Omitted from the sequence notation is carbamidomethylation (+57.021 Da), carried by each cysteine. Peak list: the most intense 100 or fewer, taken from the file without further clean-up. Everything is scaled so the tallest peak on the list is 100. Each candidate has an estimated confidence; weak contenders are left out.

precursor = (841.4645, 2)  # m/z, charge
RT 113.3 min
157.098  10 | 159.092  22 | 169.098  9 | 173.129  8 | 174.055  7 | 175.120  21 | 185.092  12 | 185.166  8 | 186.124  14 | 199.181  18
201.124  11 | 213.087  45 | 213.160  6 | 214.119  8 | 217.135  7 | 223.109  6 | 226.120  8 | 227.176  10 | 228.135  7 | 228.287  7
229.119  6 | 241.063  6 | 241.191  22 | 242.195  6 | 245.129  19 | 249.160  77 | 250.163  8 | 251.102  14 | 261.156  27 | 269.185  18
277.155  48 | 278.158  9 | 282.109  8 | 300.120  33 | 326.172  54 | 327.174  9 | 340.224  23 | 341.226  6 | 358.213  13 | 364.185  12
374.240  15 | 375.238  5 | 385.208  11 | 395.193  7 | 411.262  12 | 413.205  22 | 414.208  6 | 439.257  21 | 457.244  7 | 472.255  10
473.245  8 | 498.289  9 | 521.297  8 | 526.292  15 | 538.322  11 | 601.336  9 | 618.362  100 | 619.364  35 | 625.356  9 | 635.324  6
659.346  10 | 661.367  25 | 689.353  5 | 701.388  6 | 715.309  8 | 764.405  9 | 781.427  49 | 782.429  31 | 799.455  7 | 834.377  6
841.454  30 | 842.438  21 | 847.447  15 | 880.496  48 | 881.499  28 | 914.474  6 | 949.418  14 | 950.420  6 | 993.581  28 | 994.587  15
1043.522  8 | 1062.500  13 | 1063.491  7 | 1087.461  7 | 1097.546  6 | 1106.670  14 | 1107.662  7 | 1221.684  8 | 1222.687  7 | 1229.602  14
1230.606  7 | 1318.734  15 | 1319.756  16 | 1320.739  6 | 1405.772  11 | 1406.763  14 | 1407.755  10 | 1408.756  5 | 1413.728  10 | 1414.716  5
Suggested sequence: IYSPDLIVYPFLNK
Estimated confidence: confident, 99%
Modified residues: none
Formula: C83H124N16O21
Monoisotopic mass: 1680.9127 Da
Mass error: +1.0 ppm
Backbone bonds with an ion: 10 of 13
Source protein: ATP-dependent (S)-NAD(P)H-hydrate dehydratase (A0A8R1WHT8)
Residues: 102-115
Species: Bombyx mori
Measured neutral mass: 1680.914 Da
Order taken from the database: I1-Y2, P10-F11, N13-K14
Fragment ions: 261.156 -> y2, 374.240 -> y3, 618.362 -> y5, 781.427 -> y6, 880.496 -> y7, 993.581 -> y8, 1106.670 -> y9, 1221.684 -> y10, 1318.734 -> y11, 1405.772 -> y12, 277.155 -> b2, 364.185 -> b3, 689.353 -> b6, 601.336 -> y5-NH3, 764.405 -> y6-NH3, 249.160 -> a2, 282.109 -> int SPD-H2O, 300.120 -> int SPD, 326.172 -> int PDL, 358.213 -> int PFL, 413.205 -> int SPDL, 439.257 -> int PDLI, 472.255 -> int PFLN, 538.322 -> int PDLIV, 701.388 -> int PDLIVY, 250.163 -> a2 isotope, 278.158 -> b2 isotope, 327.174 -> int PDL isotope, 414.208 -> int SPDL isotope, 619.364 -> y5 isotope, 782.429 -> y6 isotope, 881.499 -> y7 isotope, 994.587 -> y8 isotope, 1222.687 -> y10 isotope

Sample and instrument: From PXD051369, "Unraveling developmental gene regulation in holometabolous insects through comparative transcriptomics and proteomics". The sample was prepared from Bombyx mori. Sample conditions: material: whole animal; time: egg, freshly laid (white); stage: egg. The protein sample was treated with trypsin for digestion. Setup: Orbitrap Exploris 480, HCD.